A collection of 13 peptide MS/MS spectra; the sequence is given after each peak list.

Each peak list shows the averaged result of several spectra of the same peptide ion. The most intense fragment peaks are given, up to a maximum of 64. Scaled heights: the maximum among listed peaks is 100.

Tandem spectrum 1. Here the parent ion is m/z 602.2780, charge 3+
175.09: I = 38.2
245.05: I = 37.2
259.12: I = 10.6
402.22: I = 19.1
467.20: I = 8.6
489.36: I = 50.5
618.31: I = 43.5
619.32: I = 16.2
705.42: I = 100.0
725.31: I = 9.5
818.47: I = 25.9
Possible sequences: {"QQDEELDELSESVQR": "fairly confident"}
Matched intensity: 95%
Peak annotations: y6 = 705.42 | y4 = 489.36 | y5 = 618.31 | y1 = 175.09 | y4++ = 245.05 | y7 = 818.47 | y3 = 402.22 | y5 13C = 619.32 | b6-H2O = 725.31

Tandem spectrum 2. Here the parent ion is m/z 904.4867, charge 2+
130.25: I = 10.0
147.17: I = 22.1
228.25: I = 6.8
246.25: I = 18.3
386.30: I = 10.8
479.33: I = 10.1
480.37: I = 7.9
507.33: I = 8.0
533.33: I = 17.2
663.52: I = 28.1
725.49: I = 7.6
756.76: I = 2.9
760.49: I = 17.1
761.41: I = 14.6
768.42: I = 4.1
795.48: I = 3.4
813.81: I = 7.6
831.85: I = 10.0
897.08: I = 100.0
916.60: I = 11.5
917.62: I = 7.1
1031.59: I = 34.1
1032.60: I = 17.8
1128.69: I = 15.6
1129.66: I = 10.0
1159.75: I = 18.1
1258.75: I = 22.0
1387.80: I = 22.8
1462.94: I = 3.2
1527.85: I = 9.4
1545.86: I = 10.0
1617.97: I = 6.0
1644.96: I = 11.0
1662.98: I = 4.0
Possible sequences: {"QGAGPLRPGVDQVEGTVK": "fairly confident"}
Matched intensity: 61%
Peak annotations: y10 = 1031.59 | b7-NH3 = 663.52 | b14-NH3 = 1387.80 | y1 = 147.17 | b13-NH3 = 1258.75 | y2 = 246.25 | b12-NH3 = 1159.75 | y10 13C = 1032.60 | y5 = 533.33 | y7 or b8-NH3 = 760.49 | y11 = 1128.69 | b10-NH3 = 916.60 | b17-NH3 = 1644.96 | y4-H2O = 386.30 | b16-NH3 = 1545.86 | y11 13C = 1129.66 | b6-NH3 = 507.33 | b10-NH3 13C = 917.62 | y2-H2O = 228.25 | y17-NH3 = 1662.98

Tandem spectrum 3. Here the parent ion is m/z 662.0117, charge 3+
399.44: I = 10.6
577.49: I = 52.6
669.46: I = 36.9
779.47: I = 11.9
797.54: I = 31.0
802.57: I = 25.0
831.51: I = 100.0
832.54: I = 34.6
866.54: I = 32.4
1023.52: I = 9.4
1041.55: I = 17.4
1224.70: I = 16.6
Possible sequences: {"REAIQAQENLAITQNER": "fairly confident"}
Matched intensity: 85%
Peak annotations: y7 = 831.51 | b10++ = 577.49 | b6 or b12++ = 669.46 | y7 13C = 832.54 | b7 = 797.54 | y9-NH3 = 1041.55 | b11 = 1224.70 | b7-H2O = 779.47 | b7++ = 399.44 | b9-NH3 = 1023.52

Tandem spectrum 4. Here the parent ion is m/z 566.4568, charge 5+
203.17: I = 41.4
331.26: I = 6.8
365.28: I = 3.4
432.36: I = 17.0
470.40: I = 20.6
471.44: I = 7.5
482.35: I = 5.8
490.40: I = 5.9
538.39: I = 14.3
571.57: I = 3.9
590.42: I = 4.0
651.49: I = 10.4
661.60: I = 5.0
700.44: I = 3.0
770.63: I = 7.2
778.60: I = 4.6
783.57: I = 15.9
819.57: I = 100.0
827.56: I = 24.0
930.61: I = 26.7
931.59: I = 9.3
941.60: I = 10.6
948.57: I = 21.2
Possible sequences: {"MVEMSC(cam)AEHDAHAAETQFLTHTVGR": "fairly confident"}
Matched intensity: 63%
Peak annotations: y15++ = 819.57 | a2 = 203.17 | y8 = 930.61 | y4 = 432.36 | y7 = 783.57 | b9++ = 538.39 | y8 13C = 931.59 | y3 = 331.26

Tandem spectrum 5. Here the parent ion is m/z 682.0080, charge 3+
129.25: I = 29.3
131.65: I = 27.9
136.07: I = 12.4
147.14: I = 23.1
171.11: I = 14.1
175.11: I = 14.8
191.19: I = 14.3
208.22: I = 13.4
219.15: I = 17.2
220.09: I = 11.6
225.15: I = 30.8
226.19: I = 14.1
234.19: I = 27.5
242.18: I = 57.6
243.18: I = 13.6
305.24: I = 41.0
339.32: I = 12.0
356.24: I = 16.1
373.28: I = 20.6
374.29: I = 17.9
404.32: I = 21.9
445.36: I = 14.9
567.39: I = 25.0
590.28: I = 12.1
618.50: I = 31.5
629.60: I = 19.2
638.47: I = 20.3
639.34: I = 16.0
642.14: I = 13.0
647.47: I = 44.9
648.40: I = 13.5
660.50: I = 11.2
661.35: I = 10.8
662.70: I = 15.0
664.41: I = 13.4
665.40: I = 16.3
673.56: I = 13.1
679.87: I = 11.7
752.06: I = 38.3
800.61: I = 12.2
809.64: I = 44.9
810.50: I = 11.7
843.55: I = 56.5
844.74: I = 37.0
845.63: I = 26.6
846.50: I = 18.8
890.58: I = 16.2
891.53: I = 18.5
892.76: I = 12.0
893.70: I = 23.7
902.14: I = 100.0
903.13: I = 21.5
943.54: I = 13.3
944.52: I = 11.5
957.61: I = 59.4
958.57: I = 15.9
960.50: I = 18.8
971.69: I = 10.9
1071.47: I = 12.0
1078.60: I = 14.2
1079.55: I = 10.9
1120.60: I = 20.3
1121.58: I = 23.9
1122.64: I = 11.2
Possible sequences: {"LQNADGSTHYNPVGSVVASK": "confident"}
Matched intensity: 51%
Peak annotations: y18++ = 902.14 | y10 = 957.61 | b2 = 242.18 | y9 = 843.55 | y16++ = 809.64 | y7 = 647.47 | y3 = 305.24 | y15++ = 752.06 | y9 13C = 844.74 | b2-NH3 = 225.15 | y2 = 234.19 | y1 = 147.14 | y4 = 404.32 | y11 = 1120.60 | y12++ = 629.60 | b3 = 356.24 | y10 13C = 958.57 | y7 13C = 648.40 | immonium Y = 136.07 | y16-H2O++ = 800.61 | y6 = 590.28 | y13++ = 679.87

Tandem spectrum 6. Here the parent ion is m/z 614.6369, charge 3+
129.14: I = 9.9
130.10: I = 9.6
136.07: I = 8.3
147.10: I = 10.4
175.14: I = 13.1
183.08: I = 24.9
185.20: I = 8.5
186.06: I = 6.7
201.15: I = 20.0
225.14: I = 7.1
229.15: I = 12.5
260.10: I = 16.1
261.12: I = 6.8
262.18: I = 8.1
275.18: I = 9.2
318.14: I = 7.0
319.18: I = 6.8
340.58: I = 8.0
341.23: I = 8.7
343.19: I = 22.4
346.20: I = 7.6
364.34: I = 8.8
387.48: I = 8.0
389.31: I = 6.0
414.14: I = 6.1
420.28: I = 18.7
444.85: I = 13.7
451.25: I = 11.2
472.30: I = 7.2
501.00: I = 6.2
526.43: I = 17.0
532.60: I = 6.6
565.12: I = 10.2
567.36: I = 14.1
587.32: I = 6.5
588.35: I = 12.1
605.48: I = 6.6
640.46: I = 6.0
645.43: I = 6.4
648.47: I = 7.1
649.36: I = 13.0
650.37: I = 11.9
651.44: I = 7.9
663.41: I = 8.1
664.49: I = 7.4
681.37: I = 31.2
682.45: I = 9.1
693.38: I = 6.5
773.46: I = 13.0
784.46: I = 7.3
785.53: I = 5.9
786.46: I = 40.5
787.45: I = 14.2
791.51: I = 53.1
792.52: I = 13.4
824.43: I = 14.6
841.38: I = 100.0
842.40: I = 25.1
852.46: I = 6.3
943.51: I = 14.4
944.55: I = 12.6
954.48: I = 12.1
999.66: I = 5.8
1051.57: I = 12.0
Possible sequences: {"LLHSPDQPIC(cam)NFTGSR": "confident"}
Matched intensity: 41%
Peak annotations: y7 = 841.38 | y6 = 681.37 | y7 13C = 842.40 | y4 = 420.28 | y9++ = 526.43 | y7-NH3 = 824.43 | y5 = 567.36 | b8++ = 444.85 | y1 = 175.14 | b7-H2O = 773.46 | y8 = 954.48 | y9 = 1051.57 | b4 = 451.25 | y6 13C = 682.45 | b3 = 364.34 | y6++ = 341.23 | y2 = 262.18 | b6 = 663.41 | b3-H2O = 346.20 | b6-H2O = 645.43

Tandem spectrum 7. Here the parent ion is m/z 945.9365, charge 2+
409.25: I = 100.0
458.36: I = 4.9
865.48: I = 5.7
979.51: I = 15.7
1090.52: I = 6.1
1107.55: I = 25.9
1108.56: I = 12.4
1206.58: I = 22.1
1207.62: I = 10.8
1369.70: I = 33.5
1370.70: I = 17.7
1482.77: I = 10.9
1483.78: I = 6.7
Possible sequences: {"NFFIYVQDYNEADPR": "fairly confident"}
Matched intensity: 98%
Peak annotations: b3 = 409.25 | y11 = 1369.70 | y9 = 1107.55 | y10 = 1206.58 | y11 13C = 1370.70 | y8 = 979.51 | y9 13C = 1108.56 | y12 = 1482.77 | y10 13C = 1207.62 | y12 13C = 1483.78 | y9-NH3 = 1090.52 | y4 = 458.36

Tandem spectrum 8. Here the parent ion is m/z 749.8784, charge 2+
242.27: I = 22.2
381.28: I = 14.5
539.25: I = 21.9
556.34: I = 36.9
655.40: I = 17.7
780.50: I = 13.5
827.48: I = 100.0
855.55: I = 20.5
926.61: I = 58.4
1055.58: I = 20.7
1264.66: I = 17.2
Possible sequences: {"QLTTEVAHASENAK": "fairly confident"}
Matched intensity: 80%
Peak annotations: y8 = 827.48 | y9 = 926.61 | b5-NH3 = 556.34 | b2 = 242.27 | y10 = 1055.58 | b6-NH3 = 655.40 | b12-NH3 = 1264.66

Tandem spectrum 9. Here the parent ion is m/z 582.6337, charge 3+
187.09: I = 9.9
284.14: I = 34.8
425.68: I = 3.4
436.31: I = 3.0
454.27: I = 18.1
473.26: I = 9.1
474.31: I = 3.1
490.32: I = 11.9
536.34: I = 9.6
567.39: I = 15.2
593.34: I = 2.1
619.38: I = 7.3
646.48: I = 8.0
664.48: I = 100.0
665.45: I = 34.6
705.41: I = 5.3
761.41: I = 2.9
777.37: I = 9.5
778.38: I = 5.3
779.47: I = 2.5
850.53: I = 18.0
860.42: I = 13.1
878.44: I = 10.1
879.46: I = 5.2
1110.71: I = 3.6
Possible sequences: {"QMVMFSATWPLAVHK": "fairly confident"}
Matched intensity: 84%
Peak annotations: y6 = 664.48 | y2 = 284.14 | y6 13C = 665.45 | y4 = 454.27 | y7 = 850.53 | y5 = 567.39 | b4 = 490.32 | b8-H2O = 878.44 | b7-H2O = 777.37 | b4-NH3 = 473.26 | y6-H2O = 646.48 | b5-H2O = 619.38 | b8-H2O 13C = 879.46 | y7++ = 425.68 | b4-NH3 13C = 474.31 | y4-H2O = 436.31

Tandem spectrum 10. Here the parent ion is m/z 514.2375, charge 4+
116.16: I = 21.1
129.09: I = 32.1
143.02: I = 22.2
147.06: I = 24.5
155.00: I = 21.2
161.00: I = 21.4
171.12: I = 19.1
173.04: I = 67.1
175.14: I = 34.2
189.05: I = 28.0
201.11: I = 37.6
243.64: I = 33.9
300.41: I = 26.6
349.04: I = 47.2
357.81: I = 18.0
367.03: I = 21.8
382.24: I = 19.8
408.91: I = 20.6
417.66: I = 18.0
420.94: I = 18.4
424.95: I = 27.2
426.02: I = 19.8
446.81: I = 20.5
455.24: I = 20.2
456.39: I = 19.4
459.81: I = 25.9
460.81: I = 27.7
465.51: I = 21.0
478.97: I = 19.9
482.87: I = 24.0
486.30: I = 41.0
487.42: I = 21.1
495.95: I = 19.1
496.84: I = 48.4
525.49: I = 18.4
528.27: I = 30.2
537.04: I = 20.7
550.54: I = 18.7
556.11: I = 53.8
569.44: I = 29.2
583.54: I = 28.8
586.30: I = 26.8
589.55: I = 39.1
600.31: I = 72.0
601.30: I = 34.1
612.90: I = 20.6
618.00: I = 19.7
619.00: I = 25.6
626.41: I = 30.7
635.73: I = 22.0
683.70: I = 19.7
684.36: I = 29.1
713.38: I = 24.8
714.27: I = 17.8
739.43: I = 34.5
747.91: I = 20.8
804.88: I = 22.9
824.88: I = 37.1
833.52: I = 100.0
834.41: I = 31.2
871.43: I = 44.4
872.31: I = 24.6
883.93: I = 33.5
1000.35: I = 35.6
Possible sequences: {"LSSTGNQDNHESAINHSSR": "confident"}
Matched intensity: 46%
Peak annotations: y15++ = 833.52 | y5 = 600.31 | a2 = 173.04 | y15+++ = 556.11 | y3 = 349.04 | y8 = 871.43 | y4 = 486.30 | y16+++ = 589.55 | b2 = 201.11 | y9 = 1000.35 | y1 = 175.14 | y5 13C = 601.30 | y4++ = 243.64 | y16++ = 883.93 | y11++ = 626.41 | y10++ = 569.44 | y6 = 713.38 | y8 13C = 872.31 | y14++ = 804.88 | b12++ = 635.73 | y13++ = 747.91 | y12++ = 683.70

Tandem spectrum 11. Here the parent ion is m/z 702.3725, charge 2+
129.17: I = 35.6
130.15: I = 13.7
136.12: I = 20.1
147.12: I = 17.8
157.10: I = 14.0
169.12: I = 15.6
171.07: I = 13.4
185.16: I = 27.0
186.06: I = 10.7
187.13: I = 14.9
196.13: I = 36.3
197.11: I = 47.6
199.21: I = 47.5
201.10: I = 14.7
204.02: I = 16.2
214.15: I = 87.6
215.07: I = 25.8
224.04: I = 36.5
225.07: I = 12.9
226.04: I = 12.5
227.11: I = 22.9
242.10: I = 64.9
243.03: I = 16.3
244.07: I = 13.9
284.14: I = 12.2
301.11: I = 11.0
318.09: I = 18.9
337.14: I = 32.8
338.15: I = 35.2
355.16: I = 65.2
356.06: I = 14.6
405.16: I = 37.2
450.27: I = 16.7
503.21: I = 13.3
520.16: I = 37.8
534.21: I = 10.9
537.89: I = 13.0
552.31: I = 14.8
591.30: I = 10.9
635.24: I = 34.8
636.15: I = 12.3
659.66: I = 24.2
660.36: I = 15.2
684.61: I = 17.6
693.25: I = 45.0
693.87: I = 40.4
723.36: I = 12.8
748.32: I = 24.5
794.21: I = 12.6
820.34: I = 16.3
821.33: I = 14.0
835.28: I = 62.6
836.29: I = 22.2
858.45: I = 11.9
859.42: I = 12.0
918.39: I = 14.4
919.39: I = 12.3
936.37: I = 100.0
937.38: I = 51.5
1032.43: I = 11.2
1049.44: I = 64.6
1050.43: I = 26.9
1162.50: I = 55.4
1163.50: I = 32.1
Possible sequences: {"QLLLTSLDDSNGK": "confident"}
Matched intensity: 63%
Peak annotations: y9 = 936.37 | a2 = 214.15 | b3 = 355.16 | b2 = 242.10 | y10 = 1049.44 | y8 = 835.28 | y11 = 1162.50 | y9 13C = 937.38 | p-H2O++ = 693.25 | y5 = 520.16 | y4 = 405.16 | b2-H2O = 224.04 | b3-NH3 = 338.15 | y6 = 635.24 | b3-H2O = 337.14 | y11 13C = 1163.50 | y10 13C = 1050.43 | y7 = 748.32 | y8 13C = 836.29 | y3 = 318.09 | y1 = 147.12 | b4-H2O = 450.27 | y2 = 204.02 | y2-NH3 = 187.13 | b5-NH3 = 552.31 | b3 13C = 356.06 | y9-H2O = 918.39 | y5-NH3 = 503.21 | y6 13C = 636.15 | y10-NH3 = 1032.43 | y3-NH3 = 301.11

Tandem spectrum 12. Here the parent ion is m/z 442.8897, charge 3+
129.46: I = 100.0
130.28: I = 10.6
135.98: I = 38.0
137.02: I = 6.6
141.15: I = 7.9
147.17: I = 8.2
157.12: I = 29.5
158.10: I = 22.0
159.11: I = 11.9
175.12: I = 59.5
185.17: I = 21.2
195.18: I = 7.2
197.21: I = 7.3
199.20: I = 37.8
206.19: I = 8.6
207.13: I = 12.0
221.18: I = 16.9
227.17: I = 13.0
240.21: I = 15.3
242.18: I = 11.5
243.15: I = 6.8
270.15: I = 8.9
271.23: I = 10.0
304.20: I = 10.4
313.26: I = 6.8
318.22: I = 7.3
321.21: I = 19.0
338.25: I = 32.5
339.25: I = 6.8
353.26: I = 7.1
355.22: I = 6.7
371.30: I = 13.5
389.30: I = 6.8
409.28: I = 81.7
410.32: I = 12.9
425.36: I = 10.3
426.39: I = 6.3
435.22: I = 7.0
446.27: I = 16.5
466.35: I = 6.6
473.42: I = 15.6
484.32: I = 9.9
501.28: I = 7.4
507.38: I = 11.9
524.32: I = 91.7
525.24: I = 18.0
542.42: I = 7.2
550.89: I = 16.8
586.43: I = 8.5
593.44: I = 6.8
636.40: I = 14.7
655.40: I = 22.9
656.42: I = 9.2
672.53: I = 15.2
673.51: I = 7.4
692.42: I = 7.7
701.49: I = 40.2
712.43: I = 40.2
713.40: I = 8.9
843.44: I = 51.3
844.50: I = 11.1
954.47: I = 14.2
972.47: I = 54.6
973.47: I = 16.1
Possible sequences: {"LLKEMGMDAYR": "confident"}
Matched intensity: 59%
Peak annotations: y4 = 524.32 | y3 = 409.28 | y1 = 175.12 | y8 = 972.47 | y7 = 843.44 | y6 = 712.43 | immonium Y = 135.98 | a2 = 199.20 | y2 = 338.25 | y1-H2O = 157.12 | y5 = 655.40 | y2-NH3 = 321.21 | y4 13C = 525.24 | y9++ = 550.89 | y8 13C = 973.47 | b6 = 672.53 | y8-H2O = 954.47 | b2 = 227.17 | y3 13C = 410.32 | y7 13C = 844.50 | b4 = 484.32 | y5 13C = 656.42 | y6 13C = 713.40 | b6 13C = 673.51 | b3 = 355.22 | b4-H2O = 466.35

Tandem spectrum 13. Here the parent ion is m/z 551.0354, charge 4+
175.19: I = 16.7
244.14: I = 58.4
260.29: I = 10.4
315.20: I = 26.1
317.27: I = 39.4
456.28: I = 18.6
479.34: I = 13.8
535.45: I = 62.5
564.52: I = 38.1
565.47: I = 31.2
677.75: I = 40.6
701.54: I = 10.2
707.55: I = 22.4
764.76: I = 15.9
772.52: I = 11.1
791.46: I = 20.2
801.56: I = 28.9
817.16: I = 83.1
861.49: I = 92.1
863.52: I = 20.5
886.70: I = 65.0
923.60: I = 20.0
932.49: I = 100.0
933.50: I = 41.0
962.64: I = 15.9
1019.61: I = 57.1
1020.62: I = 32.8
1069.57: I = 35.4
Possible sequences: {"LGDAVLHIDVVHAAGDDADAVK": "fairly confident"}
Matched intensity: 55%
Peak annotations: y10 = 932.49 | y9 = 861.49 | y16++ = 817.16 | y11++ = 535.45 | y10 13C = 933.50 | y20+++ = 677.75 | y3 = 317.27 | y11 = 1069.57 | b8-H2O = 801.56 | a8 = 791.46 | b5 = 456.28

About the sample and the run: Sample origin: Zea mays. Which fragmentation method? HCD. Fragment tolerance: 0.5 m/z.